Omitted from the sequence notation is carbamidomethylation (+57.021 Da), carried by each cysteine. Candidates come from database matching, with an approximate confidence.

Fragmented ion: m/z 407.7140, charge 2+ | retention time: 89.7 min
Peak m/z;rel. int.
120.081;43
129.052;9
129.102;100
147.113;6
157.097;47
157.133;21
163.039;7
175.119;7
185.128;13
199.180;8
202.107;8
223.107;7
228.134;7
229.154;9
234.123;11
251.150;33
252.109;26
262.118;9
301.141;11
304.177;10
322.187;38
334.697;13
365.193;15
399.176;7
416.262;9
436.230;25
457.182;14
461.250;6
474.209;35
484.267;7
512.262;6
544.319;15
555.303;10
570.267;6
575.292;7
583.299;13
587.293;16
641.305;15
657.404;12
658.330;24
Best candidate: [Carbamyl]-LALHNFG (0.85)
Chemical formula: C37H55N11O10
Share of listed intensity explained: 77%
Backbone bonds with an ion: 4 of 6
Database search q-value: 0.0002
Species: Homo sapiens
Neutral mass: 813.413 Da
Ions assigned: imm. F = 120.081, a1 = 129.102, b1 = 157.097, int. AL-28 = 157.133, int. AL = 185.128, y2 = 223.107, b2 = 228.134, int. NF-28 = 234.123, int. LH = 251.150, int. HN = 252.109, int. NF = 262.118, int. ALH = 322.187, int. LHN = 365.193, int. HNF = 399.176, int. ALHN = 436.230, y4-17 = 457.182, y4 = 474.209, int. LHNF = 512.262, y5-17 = 570.267, b5-17 = 575.292, y5 = 587.293, y6-17 = 641.305, y6 = 658.330

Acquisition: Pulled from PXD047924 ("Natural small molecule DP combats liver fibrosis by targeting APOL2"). The sample under study is from Homo sapiens. Recorded for this sample: strain: LX-2; material: hepatic stellate cells (live-cell labeling); comparison: 20 µM DP-PT probe versus 20 µM DP-PT probe plus 100 µM DP. The digest was prepared with trypsin. Note that the data were acquired on Q Exactive with HCD fragmentation.